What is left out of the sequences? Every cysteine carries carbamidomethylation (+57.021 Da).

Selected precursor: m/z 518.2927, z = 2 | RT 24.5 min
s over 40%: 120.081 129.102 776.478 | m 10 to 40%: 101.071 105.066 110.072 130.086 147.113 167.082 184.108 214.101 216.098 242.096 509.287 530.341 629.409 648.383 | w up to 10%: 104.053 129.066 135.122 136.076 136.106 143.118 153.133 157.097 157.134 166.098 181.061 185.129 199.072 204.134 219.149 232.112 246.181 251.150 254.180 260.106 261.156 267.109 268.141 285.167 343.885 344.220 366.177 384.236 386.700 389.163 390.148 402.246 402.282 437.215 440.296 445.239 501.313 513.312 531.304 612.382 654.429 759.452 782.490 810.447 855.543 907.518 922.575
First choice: QMFVQRVK (near certain)
Mods: none | Elemental formula: C46H78N14O11S | Calculated mass: 1034.5695 Da | Error: +1.3 ppm | Explained intensity: 57% | Cleavages seen: 7 of 7 | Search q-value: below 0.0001 | Precursor neutral mass: 1034.571 Da | Order not shown by the fragments: none
Fragment annotation:
a1	101.071
immonium M	104.053
immonium F	120.081
y1-H2O	129.102
y1-NH3	130.086
y1	147.113
a2	232.112
b2-H2O	242.096
y2	246.181
b2	260.106
internal QR	285.167
internal VQR	384.236
b6-H2O 2+	386.700
b3-H2O	389.163
b3-NH3	390.148
y3	402.282
b7 2+	445.239
precursor-H2O 2+	509.287
y4-NH3	513.312
y4	530.341
internal FVQR	531.304
y5-NH3	612.382
y5	629.409
y6-NH3	759.452
y6	776.478
y7	907.518

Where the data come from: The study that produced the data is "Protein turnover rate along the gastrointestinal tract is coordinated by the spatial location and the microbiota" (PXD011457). The specimen is from Mus musculus. The protease here was trypsin. Fragmentation = HCD.